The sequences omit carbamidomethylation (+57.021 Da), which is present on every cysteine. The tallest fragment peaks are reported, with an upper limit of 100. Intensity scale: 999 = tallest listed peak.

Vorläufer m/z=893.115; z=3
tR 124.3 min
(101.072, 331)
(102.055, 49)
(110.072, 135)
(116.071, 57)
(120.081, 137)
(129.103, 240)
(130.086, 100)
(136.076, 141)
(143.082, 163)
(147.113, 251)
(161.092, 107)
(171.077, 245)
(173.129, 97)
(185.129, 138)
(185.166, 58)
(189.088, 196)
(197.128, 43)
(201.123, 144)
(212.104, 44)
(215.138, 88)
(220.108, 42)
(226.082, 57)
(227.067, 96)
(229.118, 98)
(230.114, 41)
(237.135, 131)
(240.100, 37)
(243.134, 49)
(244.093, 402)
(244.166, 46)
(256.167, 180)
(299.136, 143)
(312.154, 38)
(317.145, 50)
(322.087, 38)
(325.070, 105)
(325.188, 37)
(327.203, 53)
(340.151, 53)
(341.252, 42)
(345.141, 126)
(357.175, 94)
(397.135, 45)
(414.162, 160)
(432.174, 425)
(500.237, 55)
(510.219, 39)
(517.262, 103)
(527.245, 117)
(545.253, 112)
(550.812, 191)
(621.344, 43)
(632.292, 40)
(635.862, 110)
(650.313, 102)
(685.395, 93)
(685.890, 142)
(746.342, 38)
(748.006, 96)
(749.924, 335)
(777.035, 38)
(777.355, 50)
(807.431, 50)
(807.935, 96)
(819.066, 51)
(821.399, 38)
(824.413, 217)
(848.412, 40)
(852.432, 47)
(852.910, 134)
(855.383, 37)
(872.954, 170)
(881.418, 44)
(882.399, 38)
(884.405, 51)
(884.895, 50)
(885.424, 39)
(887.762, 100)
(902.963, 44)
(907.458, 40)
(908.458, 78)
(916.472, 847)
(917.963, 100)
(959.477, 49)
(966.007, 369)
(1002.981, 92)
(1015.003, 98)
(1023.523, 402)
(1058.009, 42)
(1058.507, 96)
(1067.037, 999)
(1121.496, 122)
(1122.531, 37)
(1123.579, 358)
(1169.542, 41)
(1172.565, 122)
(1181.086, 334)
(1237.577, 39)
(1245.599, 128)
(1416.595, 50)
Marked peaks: 147.113: y1; 550.812: y9++; 635.862: y11++; 685.395: y12++; 749.924: y13++; 807.431: y14++; 872.954: y15++; 916.472: y16++; 966.007: y17++; 1023.523: y18++; 1067.037: y19++; 1123.579: y20++; 1181.086: y21++; 189.088: b2; 317.145: b3; 432.174: b4; 545.253: b5; 632.292: b6; 129.103: y1-H2O; 130.086: y1-NH3; 907.458: y16-H2O++; 1015.003: y18-NH3++; 1058.507: y19-NH3++; 1172.565: y21-NH3++; 171.077: b2-H2O; 299.136: b3-H2O; 414.162: b4-H2O; 527.245: b5-H2O; 161.092: a2; 517.262: a5; 173.129: LS-CO internal; 201.123: LS internal; 212.104: TQ-H2O internal; 229.118: DL internal; 230.114: TQ internal; 244.093: QD internal; 345.141: TQD internal; 357.175: QDL internal; 101.072: imm(Q); 102.055: imm(E); 685.890: y12++ M+1; 807.935: y14++ M+1
Likeliest peptide: STQDLSDVSMDEVGIPLRNTERSK [0.99]
Modified residues: none
Cleavages seen: 14 of 23
Source protein: Sorbin and SH3 domain-containing protein 1 (SORBS1, Q9BX66)
Precursor neutral mass: 2676.323 Da
Residues whose order the peaks leave open: S1-T2, G14-I15, P16-S23

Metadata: This sample is of Homo sapiens origin. Recorded for this sample: method: Q Exactive, LC-MS/MS. Protease for the digest: trypsin. Fragmentation used: HCD.